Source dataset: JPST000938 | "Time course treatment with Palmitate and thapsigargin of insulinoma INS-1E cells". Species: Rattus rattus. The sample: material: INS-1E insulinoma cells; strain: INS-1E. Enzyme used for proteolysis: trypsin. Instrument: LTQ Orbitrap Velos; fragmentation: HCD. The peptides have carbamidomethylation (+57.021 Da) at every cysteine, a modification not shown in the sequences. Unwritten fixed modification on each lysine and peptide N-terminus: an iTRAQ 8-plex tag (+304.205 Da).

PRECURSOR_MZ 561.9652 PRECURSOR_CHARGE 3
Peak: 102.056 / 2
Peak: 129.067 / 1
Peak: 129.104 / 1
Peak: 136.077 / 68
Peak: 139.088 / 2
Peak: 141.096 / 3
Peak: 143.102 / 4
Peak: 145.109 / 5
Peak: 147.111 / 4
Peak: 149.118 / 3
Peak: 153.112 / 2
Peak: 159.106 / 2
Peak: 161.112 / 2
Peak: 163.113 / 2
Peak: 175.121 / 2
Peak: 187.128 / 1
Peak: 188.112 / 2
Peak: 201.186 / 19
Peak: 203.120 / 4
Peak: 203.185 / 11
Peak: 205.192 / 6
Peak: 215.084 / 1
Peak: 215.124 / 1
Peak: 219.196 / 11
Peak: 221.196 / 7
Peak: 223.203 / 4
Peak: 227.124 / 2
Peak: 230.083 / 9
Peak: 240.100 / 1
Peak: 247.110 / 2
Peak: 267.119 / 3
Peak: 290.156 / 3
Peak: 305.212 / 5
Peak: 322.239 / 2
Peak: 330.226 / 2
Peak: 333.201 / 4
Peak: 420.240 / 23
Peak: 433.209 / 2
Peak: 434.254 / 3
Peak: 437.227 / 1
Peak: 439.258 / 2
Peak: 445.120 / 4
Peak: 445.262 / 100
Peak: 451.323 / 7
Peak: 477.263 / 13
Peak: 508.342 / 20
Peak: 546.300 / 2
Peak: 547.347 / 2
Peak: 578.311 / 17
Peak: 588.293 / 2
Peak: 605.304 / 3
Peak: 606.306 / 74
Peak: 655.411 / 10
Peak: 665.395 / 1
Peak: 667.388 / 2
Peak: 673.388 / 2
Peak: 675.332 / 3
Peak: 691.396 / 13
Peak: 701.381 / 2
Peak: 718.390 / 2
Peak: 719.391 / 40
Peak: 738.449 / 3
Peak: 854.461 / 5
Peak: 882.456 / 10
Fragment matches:
- y(1), 451.323
- y(2), 508.342
- y(3), 655.411
- b(1), 420.240
- b(2), 477.263
- b(3), 606.306
- b(4), 719.391
- b(5), 882.456
- y(4)-CH4SO, 738.449
- b(3)-H2O, 588.293
- b(4)-H2O, 701.381
- a(3), 578.311
- a(4), 691.396
- a(5), 854.461
- E immonium, 102.056
- Y immonium, 136.077
- intact tag, 305.212
First choice: DGELYM(ox)FGK (0.99)
PTMs: oxidation on M6
Chemical formula: C62[13C]14H118N16[15N]2O22S
Precursor error: -3.6 ppm
Share of listed intensity explained: 55%
Backbone bonds with an ion: 8 of 8
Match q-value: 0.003
Precursor neutral mass: 1682.874 Da